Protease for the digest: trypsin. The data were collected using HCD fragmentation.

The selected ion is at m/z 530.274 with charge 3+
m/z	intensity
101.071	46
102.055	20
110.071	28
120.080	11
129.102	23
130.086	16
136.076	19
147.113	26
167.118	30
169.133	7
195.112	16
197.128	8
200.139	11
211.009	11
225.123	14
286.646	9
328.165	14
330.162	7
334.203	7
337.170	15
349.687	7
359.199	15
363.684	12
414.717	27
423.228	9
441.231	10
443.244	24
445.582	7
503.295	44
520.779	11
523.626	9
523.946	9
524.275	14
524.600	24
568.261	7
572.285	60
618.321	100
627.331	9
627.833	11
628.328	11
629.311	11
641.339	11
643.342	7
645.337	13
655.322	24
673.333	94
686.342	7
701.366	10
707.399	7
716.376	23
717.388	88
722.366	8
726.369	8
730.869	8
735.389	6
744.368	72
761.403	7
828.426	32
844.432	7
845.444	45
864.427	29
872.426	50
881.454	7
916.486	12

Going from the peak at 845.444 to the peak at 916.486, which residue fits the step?
A residue mass of 71.037, that of alanine (A), matches the observed gap of 71.042.

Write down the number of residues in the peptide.
A total of 13 residues.

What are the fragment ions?
147.113	y1 +K
503.295	y4 +ERA
618.321	y5 +D
717.388	y6 +V
359.199	y6^2
845.444	y7 +Q
423.228	y7^2
916.486	y8 +A
330.162	b2 +[Acetyl]-RM
443.244	b3 +I
572.285	b4 +E
286.646	b4^2
673.333	b5 +T
337.170	b5^2
744.368	b6 +A
872.426	b7 +Q
686.342	b11^2
129.102	y1-H2O
130.086	y1-NH3
200.139	y2-H2O
828.426	y7-NH3
414.717	y7-NH3^2
655.322	b5-H2O
328.165	b5-H2O^2
726.369	b6-H2O
363.684	b6-H2O^2
645.337	a5
716.376	a6
844.432	a7
524.275	precursor-H2O^3
524.600	precursor-NH3^3
101.071	Q immonium
102.055	E immonium

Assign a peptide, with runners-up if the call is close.
[Acetyl]-RMIETAQVDERAK
Conf.: high
Could also be: none

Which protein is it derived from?
Ras-related protein Rab-21 (RAB21, Q9UL25), residues 179 to 191.

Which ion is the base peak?
Peak at m/z 618.321, assigned y5: the last 5 residues (DERAK), charge 1+.

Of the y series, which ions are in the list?
y1, y4, y5, y6, y7 and y8.

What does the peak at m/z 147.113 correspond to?
Peak at m/z 147.113, assigned y1: the last residue (K), charge 1+.